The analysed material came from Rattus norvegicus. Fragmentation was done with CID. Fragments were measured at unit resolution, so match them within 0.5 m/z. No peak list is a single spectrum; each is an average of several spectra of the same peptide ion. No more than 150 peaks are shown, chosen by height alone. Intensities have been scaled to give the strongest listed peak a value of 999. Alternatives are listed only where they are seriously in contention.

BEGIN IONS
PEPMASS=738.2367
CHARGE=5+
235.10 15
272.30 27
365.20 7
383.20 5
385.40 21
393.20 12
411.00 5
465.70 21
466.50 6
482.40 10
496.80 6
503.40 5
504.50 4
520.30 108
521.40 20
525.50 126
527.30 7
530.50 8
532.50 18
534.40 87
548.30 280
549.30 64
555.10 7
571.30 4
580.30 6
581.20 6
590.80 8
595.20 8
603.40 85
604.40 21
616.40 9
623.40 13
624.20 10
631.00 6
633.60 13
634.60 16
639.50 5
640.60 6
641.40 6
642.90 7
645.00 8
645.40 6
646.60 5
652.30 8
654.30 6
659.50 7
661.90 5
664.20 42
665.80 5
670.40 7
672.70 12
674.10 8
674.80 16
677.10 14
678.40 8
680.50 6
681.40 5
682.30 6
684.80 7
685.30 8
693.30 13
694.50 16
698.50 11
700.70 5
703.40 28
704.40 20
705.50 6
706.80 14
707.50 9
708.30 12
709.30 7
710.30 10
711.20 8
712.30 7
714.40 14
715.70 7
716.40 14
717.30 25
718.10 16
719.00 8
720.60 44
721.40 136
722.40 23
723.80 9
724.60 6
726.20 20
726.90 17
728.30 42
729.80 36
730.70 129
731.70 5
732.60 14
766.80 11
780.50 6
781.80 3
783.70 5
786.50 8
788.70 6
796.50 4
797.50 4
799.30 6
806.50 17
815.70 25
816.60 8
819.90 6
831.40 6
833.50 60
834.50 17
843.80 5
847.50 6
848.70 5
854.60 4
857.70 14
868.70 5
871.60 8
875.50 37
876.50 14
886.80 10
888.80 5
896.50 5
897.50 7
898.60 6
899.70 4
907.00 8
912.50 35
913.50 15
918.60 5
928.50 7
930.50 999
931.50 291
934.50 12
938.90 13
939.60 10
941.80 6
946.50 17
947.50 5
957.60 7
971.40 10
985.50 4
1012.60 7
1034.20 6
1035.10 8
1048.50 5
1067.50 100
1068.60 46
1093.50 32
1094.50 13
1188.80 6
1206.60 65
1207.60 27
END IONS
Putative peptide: ARPM(ox)LPLLLVLVAVVIPGPVGAQVSIHPTEAFLPR (prob. 0.90)
Mods: oxidation on M4
Calculated monoisotopic mass: 3686.1474 Da
Share of listed intensity explained: 48%
Protein match: Intercellular adhesion molecule 1 (Icam1, Q00238)
Protein's organism: Rattus norvegicus
Ions assigned: 272.30 y(2) +PR, 385.40 y(3) +L, 603.40 y(5) +AF, 833.50 y(7) +TE, 930.50 y(8) +P, 465.70 y(8)²⁺, 1067.50 y(9) +H, 534.40 y(9)²⁺, 912.50 y(8)-H2O, 525.50 y(9)-H2O²⁺, 604.40 y(5) iso1, 834.50 y(7) iso1, 913.50 y(8)-H2O iso1, 931.50 y(8) iso1, 1068.60 y(9) iso1